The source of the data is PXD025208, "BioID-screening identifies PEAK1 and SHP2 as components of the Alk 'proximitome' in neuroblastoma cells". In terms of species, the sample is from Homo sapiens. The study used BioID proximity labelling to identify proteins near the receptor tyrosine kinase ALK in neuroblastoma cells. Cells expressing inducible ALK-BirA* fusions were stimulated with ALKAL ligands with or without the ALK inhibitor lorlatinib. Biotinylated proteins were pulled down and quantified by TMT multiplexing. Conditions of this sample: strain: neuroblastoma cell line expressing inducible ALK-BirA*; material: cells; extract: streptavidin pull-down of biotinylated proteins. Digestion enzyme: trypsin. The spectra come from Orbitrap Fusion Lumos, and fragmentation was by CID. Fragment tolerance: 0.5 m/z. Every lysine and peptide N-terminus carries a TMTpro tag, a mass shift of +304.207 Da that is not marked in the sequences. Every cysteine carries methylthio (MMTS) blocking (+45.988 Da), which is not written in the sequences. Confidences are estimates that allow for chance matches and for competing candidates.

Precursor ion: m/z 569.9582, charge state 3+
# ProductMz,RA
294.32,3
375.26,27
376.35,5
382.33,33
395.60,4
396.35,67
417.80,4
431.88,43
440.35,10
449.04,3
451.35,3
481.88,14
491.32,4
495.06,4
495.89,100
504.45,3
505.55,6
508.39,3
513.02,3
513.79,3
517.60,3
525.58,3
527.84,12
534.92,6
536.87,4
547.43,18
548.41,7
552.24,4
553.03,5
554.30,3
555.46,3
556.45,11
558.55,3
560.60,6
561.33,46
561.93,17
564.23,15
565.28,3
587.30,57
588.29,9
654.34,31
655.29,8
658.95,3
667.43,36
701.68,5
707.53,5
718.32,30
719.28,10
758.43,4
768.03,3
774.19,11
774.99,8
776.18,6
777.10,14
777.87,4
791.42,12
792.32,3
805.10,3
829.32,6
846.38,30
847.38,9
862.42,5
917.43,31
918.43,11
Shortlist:
- WYHAQMPDSLR (99%)
PTMs: only the fixed ones | Precursor mass error: +0.2 ppm | Intensity explained: 70% | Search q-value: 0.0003 | Organism: Homo sapiens | Observed mass: 1706.853 Da
Explained peaks: {"y5^2+": 294.32, "y3": 375.26, "y3 iso1": 376.35, "b3^2+": 396.35, "b4^2+": 431.88, "b1": 491.32, "b5^2+": 495.89, "y9^2+": 527.84, "b6^2+": 561.33, "precursor-18^3+": 564.23, "y5": 587.30, "y5 iso1": 588.29, "b2": 654.34, "b2 iso1": 655.29, "b8^2+": 667.43, "y6": 718.32, "y6 iso1": 719.28, "b3": 791.42, "b3 iso1": 792.32, "y7": 846.38, "y7 iso1": 847.38, "b4": 862.42, "y8": 917.43, "y8 iso1": 918.43}